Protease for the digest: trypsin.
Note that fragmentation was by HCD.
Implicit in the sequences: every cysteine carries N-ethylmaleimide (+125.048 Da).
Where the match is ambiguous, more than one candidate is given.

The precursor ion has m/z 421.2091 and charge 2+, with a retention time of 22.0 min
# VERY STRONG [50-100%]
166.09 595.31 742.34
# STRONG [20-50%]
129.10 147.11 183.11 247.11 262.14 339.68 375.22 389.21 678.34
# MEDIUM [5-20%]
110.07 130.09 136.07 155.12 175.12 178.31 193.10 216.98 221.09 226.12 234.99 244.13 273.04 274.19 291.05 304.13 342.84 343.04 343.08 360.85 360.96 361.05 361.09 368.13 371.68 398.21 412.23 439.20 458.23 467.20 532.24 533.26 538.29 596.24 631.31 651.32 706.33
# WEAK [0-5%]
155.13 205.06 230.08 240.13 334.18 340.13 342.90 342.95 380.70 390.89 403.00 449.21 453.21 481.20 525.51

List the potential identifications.
VM[+15.9949]GYIDK (0.99)

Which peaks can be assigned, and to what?
m/z 129.10: y1-H2O
m/z 130.09: y1-NH3
m/z 136.07: imm Y
m/z 147.11: y1
m/z 183.11: b2-CH4SO
m/z 193.10: internal-GY-CO
m/z 205.06: internal-M[+15.9949]G
m/z 221.09: internal-GY
m/z 240.13: b3-CH4SO
m/z 244.13: y2-H2O
m/z 247.11: b2
m/z 262.14: y2
m/z 304.13: b3
m/z 334.18: internal-GYI
m/z 339.68: y6-CH4SO++
m/z 368.13: internal-M[+15.9949]GY
m/z 371.68: y6++
m/z 375.22: y3
m/z 389.21: precursor-CH4SO++
m/z 439.20: a4
m/z 467.20: b4
m/z 538.29: y4
m/z 595.31: y5
m/z 631.31: b6-CH4SO
m/z 678.34: y6-CH4SO
m/z 742.34: y6

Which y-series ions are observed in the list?
y1, y2, y3, y4, y5 and y6.